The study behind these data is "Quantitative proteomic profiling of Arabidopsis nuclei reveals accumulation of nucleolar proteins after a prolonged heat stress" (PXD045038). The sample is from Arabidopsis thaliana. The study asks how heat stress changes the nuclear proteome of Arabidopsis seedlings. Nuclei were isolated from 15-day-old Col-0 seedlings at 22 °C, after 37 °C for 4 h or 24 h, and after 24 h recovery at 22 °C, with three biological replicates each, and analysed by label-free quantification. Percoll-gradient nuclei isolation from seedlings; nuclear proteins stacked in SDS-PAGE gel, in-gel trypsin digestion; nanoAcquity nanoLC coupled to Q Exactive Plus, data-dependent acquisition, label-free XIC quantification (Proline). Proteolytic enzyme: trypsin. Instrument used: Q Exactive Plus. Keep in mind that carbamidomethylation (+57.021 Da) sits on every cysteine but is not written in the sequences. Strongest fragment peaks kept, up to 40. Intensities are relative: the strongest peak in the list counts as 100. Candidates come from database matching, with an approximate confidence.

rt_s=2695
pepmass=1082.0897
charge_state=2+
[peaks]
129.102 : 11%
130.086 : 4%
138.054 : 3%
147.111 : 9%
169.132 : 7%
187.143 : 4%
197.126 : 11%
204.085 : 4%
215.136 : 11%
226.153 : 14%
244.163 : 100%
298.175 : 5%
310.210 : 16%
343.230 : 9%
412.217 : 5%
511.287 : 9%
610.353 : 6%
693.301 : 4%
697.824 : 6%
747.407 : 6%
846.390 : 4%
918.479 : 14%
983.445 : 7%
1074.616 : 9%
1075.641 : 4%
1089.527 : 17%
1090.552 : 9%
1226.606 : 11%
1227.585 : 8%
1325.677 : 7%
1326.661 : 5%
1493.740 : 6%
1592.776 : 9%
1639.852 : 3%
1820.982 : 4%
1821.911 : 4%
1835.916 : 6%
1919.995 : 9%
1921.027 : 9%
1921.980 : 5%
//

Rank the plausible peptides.
LTIPVTNVVHPEYEEVVPK, probability 0.99

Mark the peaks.
244.163 is y2, 1089.527 is y9, 310.210 is b3-H2O, 226.153 is y2-H2O, 918.479 is y16++, 197.126 is b2-H2O, 215.136 is b2, 1226.606 is y10, 129.102 is y1-H2O, 1074.616 is b10, 147.111 is y1, 343.230 is y3, 1919.995 is b17, 511.287 is internal PVTNV, 1325.677 is y11, 610.353 is internal PVTNVV, 1835.916 is y16, 298.175 is internal PVT, 412.217 is internal PVTN, 187.143 is a2, 130.086 is y1-NH3, 1639.852 is y14

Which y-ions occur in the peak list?
y1, y2, y3, y9, y10, y11, y14 and y16.

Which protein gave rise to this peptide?
J domain-containing protein (AN1_LOCUS8417, A0A654EUI1), residues 279 to 297 (shared; other genes: 1).

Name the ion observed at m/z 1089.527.
Peak at m/z 1089.527, assigned y9: the last 9 residues (PEYEEVVPK), charge 1+.